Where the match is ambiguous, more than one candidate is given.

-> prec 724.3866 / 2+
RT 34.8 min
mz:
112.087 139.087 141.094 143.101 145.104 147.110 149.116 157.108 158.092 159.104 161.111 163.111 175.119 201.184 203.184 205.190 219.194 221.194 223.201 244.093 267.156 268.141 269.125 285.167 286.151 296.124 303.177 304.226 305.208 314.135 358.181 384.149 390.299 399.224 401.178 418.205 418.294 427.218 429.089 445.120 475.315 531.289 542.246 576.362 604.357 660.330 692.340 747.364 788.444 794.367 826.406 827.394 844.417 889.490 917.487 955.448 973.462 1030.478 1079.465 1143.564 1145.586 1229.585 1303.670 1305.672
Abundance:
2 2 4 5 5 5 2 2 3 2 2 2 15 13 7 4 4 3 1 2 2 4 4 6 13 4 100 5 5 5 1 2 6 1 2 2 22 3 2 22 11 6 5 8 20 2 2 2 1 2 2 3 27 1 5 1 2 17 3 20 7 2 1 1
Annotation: 112.09 = imm(R-NH3); 157.11 = y1-H2O; 158.09 = y1-NH3; 175.12 = y1; 244.09 = int(DQ); 285.17 = y2-H2O; 286.15 = y2-NH3; 296.12 = int(EPS-H2O); 303.18 = y2; 305.21 = tag ion; 314.14 = int(EPS); 390.30 = a1; 401.18 = y3-NH3; 418.21 = y3; 418.29 = b1; 427.22 = int(PSEI); 475.32 = b2; 531.29 = y4; 542.25 = int(PSEID); 576.36 = a3; 604.36 = b3; 660.33 = y5; 747.36 = y6; 788.44 = b5; 826.41 = y7-H2O; 827.39 = y7-NH3; 844.42 = y7; 889.49 = a6; 917.49 = b6; 955.45 = y8-H2O; 973.46 = y8; 1030.48 = y9; 1145.59 = b8
Leading candidate: [iTRAQ8plex]-LGEPSEIDQR (almost certain)
Mods: an iTRAQ 8-plex tag on the N-terminus
Chemical formula: C54[13C]7H102N17[15N]O22
Precursor error: -2.4 ppm
Share of listed intensity explained: 70%
Bond coverage: 9 of 9
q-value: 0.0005
Neutral mass: 1446.759 Da

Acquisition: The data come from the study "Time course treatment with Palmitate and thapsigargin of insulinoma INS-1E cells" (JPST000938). The biological material was derived from Rattus rattus. Experimental condition: material: INS-1E insulinoma cells; strain: INS-1E. Protease used: trypsin. Instrument and fragmentation method: LTQ Orbitrap Velos, HCD.